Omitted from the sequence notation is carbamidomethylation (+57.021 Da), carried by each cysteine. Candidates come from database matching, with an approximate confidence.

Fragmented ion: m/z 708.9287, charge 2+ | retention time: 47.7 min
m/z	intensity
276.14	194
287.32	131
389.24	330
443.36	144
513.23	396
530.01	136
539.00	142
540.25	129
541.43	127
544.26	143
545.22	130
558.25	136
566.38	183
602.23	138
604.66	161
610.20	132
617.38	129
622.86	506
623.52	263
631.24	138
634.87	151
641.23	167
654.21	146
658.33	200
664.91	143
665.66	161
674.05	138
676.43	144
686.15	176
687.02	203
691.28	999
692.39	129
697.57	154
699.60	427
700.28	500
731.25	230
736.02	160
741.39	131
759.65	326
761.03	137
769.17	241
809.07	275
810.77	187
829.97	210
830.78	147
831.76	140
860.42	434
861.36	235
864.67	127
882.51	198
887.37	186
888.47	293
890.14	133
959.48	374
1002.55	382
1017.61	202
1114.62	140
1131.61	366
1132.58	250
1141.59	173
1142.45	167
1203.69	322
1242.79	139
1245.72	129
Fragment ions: 287.32 [y2 +K(+6.02)K(+6.02)]; 513.23 [y4 +LL]; 759.65 [y6 +FV]; 888.47 [y7 +E]; 1002.55 [y8 +N]; 1131.61 [y9 +E]; 566.38 [y9^2]; 622.86 [y10^2 +L]; 658.33 [b6]; 1017.61 [b9 +FVL]; 1114.62 [y9-NH3]; 641.23 [b6-NH3]; 887.37 [b8-NH3]; 700.28 [precursor-H2O^2]; 1132.58 [y9+i]
ID: TALENEFVLLK(+6.02)K(+6.02)
P(correct): 99%
Alternatives: none close
Modifications: a heavy SILAC label on K11 and a heavy SILAC label on K12; Formula: C53[13C]12H109N15O19; Calculated mass: 1415.8427 Da; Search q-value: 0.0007; Protein match: Keratin, type II cytoskeletal 79 (Krt79, Q8VED5); Location: 238-249; Species: Mus musculus

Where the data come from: Organism of origin: Mus musculus. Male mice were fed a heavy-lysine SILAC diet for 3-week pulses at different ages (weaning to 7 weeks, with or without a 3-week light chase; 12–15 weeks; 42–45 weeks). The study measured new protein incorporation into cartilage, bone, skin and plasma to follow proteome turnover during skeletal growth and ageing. Peptides were produced with trypsin as the protease. Fragmented by CID. Expect fragment mass errors of up to 0.5 m/z.